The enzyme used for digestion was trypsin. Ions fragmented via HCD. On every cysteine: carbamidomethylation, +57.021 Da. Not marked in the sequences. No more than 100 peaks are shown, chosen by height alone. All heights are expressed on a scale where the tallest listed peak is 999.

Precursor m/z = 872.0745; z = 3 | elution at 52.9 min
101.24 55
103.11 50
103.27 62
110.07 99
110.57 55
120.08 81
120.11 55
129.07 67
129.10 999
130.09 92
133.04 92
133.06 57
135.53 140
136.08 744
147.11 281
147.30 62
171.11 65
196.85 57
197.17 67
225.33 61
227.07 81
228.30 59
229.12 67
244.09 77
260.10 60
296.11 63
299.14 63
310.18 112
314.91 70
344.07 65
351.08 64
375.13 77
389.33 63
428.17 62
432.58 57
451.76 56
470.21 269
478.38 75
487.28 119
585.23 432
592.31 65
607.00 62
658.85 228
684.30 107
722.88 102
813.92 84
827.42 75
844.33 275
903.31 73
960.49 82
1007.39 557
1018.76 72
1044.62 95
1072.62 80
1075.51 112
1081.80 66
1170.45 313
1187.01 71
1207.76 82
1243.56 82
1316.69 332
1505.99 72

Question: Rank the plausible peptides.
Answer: KLAGQRFTAVEDQYYCVDCYK
Match probability: 99%

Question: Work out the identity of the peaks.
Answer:
* 129.10 = y1-18
* 136.08 = immonium Y
* 1007.39 = y7
* 585.23 = y4
* 1316.69 = b12
* 1170.45 = y8
* 147.11 = y1
* 844.33 = y6
* 470.21 = y3
* 658.85 = b12(2+)
* 487.28 = b9(2+)
* 310.18 = y2
* 684.30 = y5
* 722.88 = b13(2+)
* 130.09 = y1-17
* 133.04 = immonium C(cam)
* 1243.56 = y20(2+)
* 120.08 = immonium F
* 1072.62 = b10
* 244.09 = internal DQ
* 375.13 = internal CVD
* 1187.01 = y19(2+)
* 229.12 = internal VE
* 129.07 = internal AG
* 171.11 = internal AV
* 260.10 = internal CV
* 451.76 = b8(2+)